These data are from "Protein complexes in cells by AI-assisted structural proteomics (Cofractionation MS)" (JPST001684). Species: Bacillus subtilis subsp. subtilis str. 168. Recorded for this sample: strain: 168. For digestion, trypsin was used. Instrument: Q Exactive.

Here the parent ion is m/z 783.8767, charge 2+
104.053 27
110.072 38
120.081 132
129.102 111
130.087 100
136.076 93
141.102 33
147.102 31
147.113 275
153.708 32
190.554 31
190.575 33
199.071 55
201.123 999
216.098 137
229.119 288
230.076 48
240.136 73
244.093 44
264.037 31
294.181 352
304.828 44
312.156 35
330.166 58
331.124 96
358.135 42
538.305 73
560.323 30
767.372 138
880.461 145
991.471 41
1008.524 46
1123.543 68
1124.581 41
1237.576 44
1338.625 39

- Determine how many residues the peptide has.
  A total of 13 residues.

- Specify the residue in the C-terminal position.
  That is lysine (K).

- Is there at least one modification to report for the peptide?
  Modifications to report: none.

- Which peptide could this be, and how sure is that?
  DITNDQLNDMIFK [0.99]

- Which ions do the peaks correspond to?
  104.053 immonium M; 120.081 immonium F; 129.102 y1-H2O+; 130.087 y1-NH3+; 147.113 y1+; 201.123 a2+; 216.098 int. TN; 229.119 b2+; 230.076 int. ND; 244.093 int. DQ; 294.181 y2+; 312.156 b3-H2O+; 330.166 b3+; 331.124 int. TND; 358.135 int. NDQ; 538.305 y4+; 767.372 y6+; 880.461 y7+; 1008.524 y8+; 1123.543 y9+; 1237.576 y10+; 1338.625 y11+